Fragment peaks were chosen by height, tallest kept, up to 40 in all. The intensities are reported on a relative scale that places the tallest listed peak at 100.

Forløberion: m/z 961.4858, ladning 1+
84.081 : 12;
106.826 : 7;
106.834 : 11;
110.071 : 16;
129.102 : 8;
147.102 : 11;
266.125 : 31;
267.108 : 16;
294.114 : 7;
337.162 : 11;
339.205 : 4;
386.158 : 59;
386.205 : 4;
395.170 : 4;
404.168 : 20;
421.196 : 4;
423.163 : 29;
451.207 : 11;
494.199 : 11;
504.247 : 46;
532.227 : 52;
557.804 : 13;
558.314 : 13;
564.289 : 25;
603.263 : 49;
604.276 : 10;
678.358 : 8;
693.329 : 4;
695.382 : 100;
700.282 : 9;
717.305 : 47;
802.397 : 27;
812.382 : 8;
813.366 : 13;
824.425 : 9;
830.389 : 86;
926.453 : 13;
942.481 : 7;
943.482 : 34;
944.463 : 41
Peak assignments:
mz,ion
110.071,Imm-H
266.125,HQ internal
267.108,b2
337.162,HQA internal
404.168,b3
451.207,HQAN internal
532.227,b4
603.263,b5
678.358,y6-NH3
695.382,y6
700.282,b6-NH3
717.305,b6
802.397,a7
812.382,b7-H2O
813.366,b7-NH3
824.425,y7
830.389,b7
944.463,parent-NH3
Leading candidate: HEHQANLL (prob. 99%)
Elemental formula: C41H64N14O13
Calculated monoisotopic mass: 960.4777 Da
Cleavages seen: 7 of 7
Species: Homo sapiens
Precursor neutral mass: 960.479 Da
Order not fixed by the main ion series: none

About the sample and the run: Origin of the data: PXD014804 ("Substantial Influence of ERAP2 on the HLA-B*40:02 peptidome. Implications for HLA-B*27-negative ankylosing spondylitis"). Taxon: Homo sapiens. Sample conditions: strain: HMy2.C1R transfected with HLA-B*40:02; material: B lymphoblastoid cells; extract: HLA class I-bound peptides (W6/32 immunoaffinity, acid elution). Was there a digestion step? No, the peptides were measured without protease treatment. These are HCD spectra acquired on Q Exactive.